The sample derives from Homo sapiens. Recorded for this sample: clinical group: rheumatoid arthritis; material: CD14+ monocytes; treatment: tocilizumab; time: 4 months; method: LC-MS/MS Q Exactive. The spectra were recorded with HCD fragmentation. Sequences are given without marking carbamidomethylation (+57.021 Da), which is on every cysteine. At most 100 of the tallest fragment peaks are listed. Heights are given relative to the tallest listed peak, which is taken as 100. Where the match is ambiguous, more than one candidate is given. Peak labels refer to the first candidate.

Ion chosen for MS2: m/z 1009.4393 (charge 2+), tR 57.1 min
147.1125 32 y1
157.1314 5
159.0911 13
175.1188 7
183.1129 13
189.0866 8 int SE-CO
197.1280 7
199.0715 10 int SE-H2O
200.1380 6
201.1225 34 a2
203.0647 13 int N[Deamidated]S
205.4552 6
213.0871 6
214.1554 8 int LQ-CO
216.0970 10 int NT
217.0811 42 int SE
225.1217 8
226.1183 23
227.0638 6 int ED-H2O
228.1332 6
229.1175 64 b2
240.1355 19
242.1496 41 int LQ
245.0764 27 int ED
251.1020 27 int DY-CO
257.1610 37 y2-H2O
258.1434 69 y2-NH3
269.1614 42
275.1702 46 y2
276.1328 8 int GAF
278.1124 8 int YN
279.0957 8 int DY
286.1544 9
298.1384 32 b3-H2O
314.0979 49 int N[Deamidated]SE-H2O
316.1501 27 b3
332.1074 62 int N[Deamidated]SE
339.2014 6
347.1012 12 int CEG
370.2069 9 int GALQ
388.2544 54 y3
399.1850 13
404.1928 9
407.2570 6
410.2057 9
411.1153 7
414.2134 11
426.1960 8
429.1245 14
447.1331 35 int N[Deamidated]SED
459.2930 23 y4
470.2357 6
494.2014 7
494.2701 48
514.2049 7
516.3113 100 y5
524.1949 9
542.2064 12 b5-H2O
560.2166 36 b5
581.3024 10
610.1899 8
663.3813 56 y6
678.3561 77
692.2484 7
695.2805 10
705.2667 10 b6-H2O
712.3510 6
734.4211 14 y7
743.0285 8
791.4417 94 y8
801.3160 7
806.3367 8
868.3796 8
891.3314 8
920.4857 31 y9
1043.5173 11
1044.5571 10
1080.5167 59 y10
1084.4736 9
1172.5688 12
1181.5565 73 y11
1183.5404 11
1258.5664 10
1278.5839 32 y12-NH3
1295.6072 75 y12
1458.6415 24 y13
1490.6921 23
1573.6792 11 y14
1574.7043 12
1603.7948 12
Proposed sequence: LN[Deamidated]SEDYNTCEGAFGALQK
ID confidence: secure, 99%
Modified residues: deamidation on N2; Molecular formula: C85H128N22O33S; Calculated mass: 2016.8735 Da; Share of listed intensity explained: 71%; Source protein: Transportin-2 (TNPO2, O14787); Observed mass: 2016.864 Da; Stretches of unproven order: L1-N2